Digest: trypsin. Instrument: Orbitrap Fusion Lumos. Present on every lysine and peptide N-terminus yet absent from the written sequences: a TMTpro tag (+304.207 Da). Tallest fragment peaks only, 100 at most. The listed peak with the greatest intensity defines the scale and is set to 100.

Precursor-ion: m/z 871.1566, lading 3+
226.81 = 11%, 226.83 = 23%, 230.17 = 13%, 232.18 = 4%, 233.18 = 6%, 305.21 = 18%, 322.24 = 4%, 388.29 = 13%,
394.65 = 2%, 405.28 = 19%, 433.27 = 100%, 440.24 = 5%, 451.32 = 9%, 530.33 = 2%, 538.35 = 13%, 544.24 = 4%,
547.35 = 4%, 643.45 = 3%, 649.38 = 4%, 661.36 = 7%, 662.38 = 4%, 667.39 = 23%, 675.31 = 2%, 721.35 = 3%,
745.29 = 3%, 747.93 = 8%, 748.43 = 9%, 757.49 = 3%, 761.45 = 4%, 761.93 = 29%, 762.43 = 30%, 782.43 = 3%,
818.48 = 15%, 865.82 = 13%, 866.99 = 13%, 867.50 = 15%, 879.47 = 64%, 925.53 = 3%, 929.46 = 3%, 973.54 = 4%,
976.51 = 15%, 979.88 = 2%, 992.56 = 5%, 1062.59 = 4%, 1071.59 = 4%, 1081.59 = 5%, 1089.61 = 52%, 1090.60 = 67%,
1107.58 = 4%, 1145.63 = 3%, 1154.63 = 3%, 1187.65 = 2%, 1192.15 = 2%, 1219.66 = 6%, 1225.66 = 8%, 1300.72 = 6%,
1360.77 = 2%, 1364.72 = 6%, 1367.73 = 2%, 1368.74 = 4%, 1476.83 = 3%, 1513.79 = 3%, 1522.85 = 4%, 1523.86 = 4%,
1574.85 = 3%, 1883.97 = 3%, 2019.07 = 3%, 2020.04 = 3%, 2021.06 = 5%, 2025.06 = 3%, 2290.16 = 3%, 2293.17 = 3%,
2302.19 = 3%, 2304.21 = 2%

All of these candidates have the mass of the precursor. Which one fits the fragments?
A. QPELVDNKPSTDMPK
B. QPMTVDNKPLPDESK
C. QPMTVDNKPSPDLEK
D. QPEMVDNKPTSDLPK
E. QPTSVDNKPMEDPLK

Candidate B: QPMTVDNKPLPDESK. Totals of matched b and y ions: 3 for A, 18 for B, 13 for C, 3 for D and 3 for E.

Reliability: very high
Matched peaks: 305.21 cleaved tag, 405.28 a1, 433.27 b1, 440.24 y5++, 451.32 y1, 530.33 b2, 538.35 y2, 544.24 internal PMTVD, 547.35 internal NK, 643.45 internal KPL, 649.38 y3-H2O, 661.36 b3, 662.38 internal DNK, 667.39 y3, 757.49 internal NKPL, 761.45 y8++, 761.93 b8++, 762.43 b8++ isotope, 782.43 y4, 818.48 y9++, 866.99 b10++, 879.47 y5, 925.53 y11++, 976.51 b6, 992.56 y6, 1071.59 y7-H2O, 1081.59 y14-NH3++, 1089.61 y7, 1522.85 b8, 1523.86 b8 isotope